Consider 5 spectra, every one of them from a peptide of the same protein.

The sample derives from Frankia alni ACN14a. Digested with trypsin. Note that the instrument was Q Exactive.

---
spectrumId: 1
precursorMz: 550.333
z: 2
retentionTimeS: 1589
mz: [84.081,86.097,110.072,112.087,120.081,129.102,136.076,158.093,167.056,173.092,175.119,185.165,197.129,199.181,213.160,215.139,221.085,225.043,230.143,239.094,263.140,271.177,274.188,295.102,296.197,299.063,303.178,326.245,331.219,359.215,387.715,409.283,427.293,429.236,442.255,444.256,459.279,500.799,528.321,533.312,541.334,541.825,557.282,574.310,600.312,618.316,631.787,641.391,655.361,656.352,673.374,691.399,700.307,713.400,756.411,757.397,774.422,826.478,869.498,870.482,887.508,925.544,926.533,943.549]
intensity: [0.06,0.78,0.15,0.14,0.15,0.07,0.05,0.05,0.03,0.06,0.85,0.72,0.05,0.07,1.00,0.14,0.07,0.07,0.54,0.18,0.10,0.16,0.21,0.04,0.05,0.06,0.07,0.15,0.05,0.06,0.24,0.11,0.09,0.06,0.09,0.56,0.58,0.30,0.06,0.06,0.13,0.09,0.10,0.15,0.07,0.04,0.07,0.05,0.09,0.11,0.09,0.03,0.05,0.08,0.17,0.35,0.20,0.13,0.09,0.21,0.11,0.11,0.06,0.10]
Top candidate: VLITVDGARR (0.99)
Peak annotations: 86.097 is imm(L/I); 112.087 is imm(R-NH3); 158.093 is y1-NH3+; 175.119 is y1+; 185.165 is a2+; 197.129 is internal IT-H2O; 213.160 is b2+; 215.139 is internal IT; 326.245 is b3+; 331.219 is y2+; 387.715 is y7++; 409.283 is b4-H2O+; 427.293 is b4+; 429.236 is internal ITVD; 442.255 is y4-NH3+; 444.256 is y8++; 459.279 is y4+; 500.799 is y9++; 541.334 is prec-H2O++; 541.825 is prec-NH3++; 557.282 is y5-NH3+; 574.310 is y5+; 641.391 is b6+; 655.361 is y6-H2O+; 656.352 is y6-NH3+; 673.374 is y6+; 756.411 is y7-H2O+; 757.397 is y7-NH3+; 774.422 is y7+; 869.498 is y8-H2O+; 870.482 is y8-NH3+; 887.508 is y8+; 925.544 is b9+

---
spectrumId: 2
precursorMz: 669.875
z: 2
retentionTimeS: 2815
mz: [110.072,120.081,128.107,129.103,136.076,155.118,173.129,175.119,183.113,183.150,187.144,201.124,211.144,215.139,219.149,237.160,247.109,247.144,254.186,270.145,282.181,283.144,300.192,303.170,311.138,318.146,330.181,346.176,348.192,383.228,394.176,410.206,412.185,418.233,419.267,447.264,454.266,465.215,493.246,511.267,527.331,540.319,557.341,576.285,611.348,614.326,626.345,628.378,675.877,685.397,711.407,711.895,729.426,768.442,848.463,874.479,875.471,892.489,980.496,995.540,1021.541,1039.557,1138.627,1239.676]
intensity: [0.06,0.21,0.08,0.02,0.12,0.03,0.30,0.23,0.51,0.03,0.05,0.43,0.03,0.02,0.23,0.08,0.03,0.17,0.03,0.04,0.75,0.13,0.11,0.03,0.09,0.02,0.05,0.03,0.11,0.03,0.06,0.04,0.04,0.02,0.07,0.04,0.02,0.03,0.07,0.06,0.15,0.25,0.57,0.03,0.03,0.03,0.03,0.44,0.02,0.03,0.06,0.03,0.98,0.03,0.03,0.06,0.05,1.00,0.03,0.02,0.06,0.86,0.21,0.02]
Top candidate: VTVFYTAPTAIR (0.99)
Peak annotations: 120.081 is imm(F); 136.076 is imm(Y); 173.129 is a2+; 175.119 is y1+; 183.113 is b2-H2O+; 201.124 is b2+; 219.149 is internal VF-CO; 247.144 is internal VF; 270.145 is internal TAP; 282.181 is b3-H2O+; 283.144 is internal FY-CO; 300.192 is b3+; 311.138 is internal FY; 330.181 is internal TVF-H2O; 348.192 is internal TVF; 383.228 is internal PTAI; 394.176 is internal FYT-H2O; 410.206 is internal VFY; 412.185 is internal FYT; 419.267 is a4+; 447.264 is b4+; 540.319 is y5-NH3+; 557.341 is y5+; 611.348 is y6-NH3+; 628.378 is y6+; 729.426 is y7+; 874.479 is y8-H2O+; 875.471 is y8-NH3+; 892.489 is y8+; 1021.541 is y9-H2O+; 1039.557 is y9+; 1138.627 is y10+; 1239.676 is y11+

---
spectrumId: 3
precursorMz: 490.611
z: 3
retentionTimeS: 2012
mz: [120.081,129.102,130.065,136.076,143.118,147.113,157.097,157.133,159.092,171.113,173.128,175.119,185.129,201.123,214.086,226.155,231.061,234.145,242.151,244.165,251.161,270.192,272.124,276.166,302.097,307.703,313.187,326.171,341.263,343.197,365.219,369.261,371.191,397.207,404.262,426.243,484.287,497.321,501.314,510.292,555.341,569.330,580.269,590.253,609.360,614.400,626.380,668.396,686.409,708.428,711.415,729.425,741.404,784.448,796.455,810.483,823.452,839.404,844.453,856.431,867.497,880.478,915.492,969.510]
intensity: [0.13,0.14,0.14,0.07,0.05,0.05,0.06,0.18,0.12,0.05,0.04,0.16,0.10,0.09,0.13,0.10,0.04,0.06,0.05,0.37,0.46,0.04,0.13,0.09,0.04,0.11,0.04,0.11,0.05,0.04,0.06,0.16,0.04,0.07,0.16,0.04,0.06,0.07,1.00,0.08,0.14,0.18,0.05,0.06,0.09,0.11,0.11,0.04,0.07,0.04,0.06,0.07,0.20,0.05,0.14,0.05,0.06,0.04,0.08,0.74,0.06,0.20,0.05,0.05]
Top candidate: RIVWADDLPKTR (0.99)
Peak annotations: 159.092 is imm(W); 175.119 is y1+; 226.155 is internal PK; 231.061 is internal DD; 251.161 is y4++; 270.192 is b2+; 276.166 is y2+; 302.097 is internal ADD; 307.703 is y5++; 326.171 is internal DLP; 341.263 is a3+; 365.219 is y6++; 369.261 is b3+; 404.262 is y3+; 484.287 is y4-NH3+; 501.314 is y4+; 555.341 is b4+; 614.400 is y5+; 626.380 is b5+; 711.415 is y6-H2O+; 729.425 is y6+; 741.404 is b6+; 839.404 is b7-NH3+; 844.453 is y7+; 856.431 is b7+; 915.492 is y8+; 969.510 is b8+
Probably co-isolated: VGDVVLYSK (2+), giving 147.113 is y1+; 157.097 is b2+; 234.145 is y2+; 272.124 is b3+; 371.191 is b4+; 397.207 is y3+; 510.292 is y4+; 609.360 is y5+; 708.428 is y6+; 823.452 is y7+; 880.478 is y8+

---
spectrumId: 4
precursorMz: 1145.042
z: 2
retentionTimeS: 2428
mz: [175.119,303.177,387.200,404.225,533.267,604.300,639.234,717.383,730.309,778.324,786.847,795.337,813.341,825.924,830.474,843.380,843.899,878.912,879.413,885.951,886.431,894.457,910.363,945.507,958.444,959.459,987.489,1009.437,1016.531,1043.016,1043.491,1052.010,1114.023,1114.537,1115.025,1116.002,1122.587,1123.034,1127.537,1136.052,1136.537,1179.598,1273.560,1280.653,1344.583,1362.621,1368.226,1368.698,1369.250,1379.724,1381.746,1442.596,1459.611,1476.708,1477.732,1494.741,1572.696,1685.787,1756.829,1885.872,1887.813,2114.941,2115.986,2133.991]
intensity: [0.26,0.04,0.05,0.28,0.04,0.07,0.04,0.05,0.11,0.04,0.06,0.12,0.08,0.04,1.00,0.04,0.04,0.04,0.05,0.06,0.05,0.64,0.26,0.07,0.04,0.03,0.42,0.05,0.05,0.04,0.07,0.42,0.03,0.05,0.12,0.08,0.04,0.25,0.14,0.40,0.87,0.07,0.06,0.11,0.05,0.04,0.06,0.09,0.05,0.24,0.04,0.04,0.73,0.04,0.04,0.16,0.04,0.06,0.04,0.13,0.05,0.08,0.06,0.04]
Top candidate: GEEGEHRDVTYADLLAETQR (0.99)
Peak annotations: 175.119 is y1+; 303.177 is y2+; 387.200 is y3-NH3+; 404.225 is y3+; 533.267 is y4+; 604.300 is y5+; 639.234 is b6+; 717.383 is y6+; 730.309 is b13++; 778.324 is b7-NH3+; 786.847 is b14++; 795.337 is b7+; 825.924 is y14++; 830.474 is y7+; 843.380 is b15++; 878.912 is b16++; 879.413 is b16++ isotope; 885.951 is y15-NH3++; 894.457 is y15++; 910.363 is b8+; 945.507 is y8+; 987.489 is y17++; 1009.437 is b9+; 1016.531 is y9+; 1043.016 is y18-H2O++; 1043.491 is y18-NH3++; 1052.010 is y18++; 1136.052 is prec-H2O++; 1136.537 is prec-NH3++; 1179.598 is y10+; 1273.560 is b11+; 1280.653 is y11+; 1344.583 is b12+; 1379.724 is y12+; 1442.596 is b13-NH3+; 1459.611 is b13+; 1476.708 is y13-H2O+; 1477.732 is y13-NH3+; 1494.741 is y13+; 1572.696 is b14+; 1685.787 is b15+; 1756.829 is b16+; 1885.872 is b17+; 2114.941 is b19+

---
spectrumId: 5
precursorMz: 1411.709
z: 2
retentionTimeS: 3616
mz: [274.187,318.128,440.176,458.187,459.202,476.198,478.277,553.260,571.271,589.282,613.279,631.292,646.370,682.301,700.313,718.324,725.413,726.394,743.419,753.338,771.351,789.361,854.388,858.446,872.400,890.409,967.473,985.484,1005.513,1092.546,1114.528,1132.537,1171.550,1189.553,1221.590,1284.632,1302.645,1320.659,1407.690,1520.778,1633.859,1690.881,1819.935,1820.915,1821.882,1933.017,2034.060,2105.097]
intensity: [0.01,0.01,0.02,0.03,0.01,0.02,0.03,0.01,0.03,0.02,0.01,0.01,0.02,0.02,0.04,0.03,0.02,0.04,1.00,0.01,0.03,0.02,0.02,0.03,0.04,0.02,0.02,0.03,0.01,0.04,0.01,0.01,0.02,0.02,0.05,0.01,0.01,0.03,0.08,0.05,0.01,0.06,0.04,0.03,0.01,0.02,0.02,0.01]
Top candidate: SATTDLEATLEGLLSVESFDPPAGFVR (0.99)
Peak annotations: 274.187 is y2+; 318.128 is internal TTD; 458.187 is b5-H2O+; 476.198 is b5+; 478.277 is y4+; 571.271 is b6-H2O+; 589.282 is b6+; 646.370 is y6+; 700.313 is b7-H2O+; 718.324 is b7+; 726.394 is y7-NH3+; 743.419 is y7+; 771.351 is b8-H2O+; 789.361 is b8+; 858.446 is y8+; 872.400 is b9-H2O+; 890.409 is b9+; 985.484 is b10-H2O+; 1005.513 is y9+; 1092.546 is y10+; 1114.528 is b11-H2O+; 1132.537 is b11+; 1171.550 is b12-H2O+; 1189.553 is b12+; 1221.590 is y11+; 1284.632 is b13-H2O+; 1302.645 is b13+; 1320.659 is y12+; 1407.690 is y13+; 1520.778 is y14+; 1633.859 is y15+; 1690.881 is y16+; 1819.935 is y17+; 1933.017 is y18+; 2034.060 is y19+; 2105.097 is y20+

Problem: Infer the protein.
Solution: Acetate--CoA ligase (acs, Q0RDF8).

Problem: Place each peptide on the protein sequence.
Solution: SATTDLEATLEGLLSVESFDPPAGFVR (36-62), GEEGEHRDVTYADLLAETQR (140-159), VLITVDGARR (222-231), VTVFYTAPTAIR (393-404), RIVWADDLPKTR (637-648).

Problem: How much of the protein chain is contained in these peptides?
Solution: 81 out of 692 residues (12%).